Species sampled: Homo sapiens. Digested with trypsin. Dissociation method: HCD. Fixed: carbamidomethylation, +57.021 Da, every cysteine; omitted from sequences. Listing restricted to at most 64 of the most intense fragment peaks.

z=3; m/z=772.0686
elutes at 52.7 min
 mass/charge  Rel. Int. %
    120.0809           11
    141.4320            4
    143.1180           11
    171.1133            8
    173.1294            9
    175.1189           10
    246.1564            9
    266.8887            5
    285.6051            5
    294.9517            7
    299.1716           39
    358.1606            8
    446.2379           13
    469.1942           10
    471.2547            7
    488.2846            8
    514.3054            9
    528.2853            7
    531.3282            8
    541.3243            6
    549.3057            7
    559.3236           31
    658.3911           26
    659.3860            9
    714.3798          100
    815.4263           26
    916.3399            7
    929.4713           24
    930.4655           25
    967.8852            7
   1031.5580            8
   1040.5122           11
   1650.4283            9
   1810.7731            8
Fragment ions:
ion	m/z
y1	175.1189
y2	246.1564
y4	488.2846
y6	714.3798
y7	815.4263
y8	929.4713
b2	171.1133
b3	299.1716
b4	446.2379
b5	559.3236
b6	658.3911
y4-NH3	471.2547
y9-NH3	1040.5122
a2	143.1180
a5	531.3282
N[+0.9840]EL internal	358.1606
F immonium	120.0809
Suggested sequence: GIQFLVEN[+0.9840]ELLQNTPEEIAR, more likely than not; or GIQFLVENELLQ[+0.9840]NTPEEIAR, less likely; or GIQFLVENELLQN[+0.9840]TPEEIAR, less likely
The peaks do not settle the modification site.
Protein: Cytohesin-2 (CYTH2, Q99418); Location: 79-98; Species: Homo sapiens; Precursor neutral mass: 2313.184 Da